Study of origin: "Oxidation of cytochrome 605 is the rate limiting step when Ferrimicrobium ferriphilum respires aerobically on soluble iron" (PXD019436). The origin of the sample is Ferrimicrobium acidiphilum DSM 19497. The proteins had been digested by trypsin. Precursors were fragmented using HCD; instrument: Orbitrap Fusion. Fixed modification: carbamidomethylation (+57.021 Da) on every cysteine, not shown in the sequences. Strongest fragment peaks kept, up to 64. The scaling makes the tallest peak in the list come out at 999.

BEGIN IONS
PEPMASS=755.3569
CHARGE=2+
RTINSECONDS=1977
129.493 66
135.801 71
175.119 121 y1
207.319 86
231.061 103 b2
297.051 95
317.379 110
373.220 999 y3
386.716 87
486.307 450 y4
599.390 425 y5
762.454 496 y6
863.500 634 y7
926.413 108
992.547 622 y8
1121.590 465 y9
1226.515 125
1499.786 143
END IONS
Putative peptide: DDGTEETYLLPTR
P(correct): 0.99
PTMs: none; Intensity explained: 83%; Bonds covered: 9 of 12; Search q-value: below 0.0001; Neutral mass: 1508.699 Da; Termini: one end was not made by the enzyme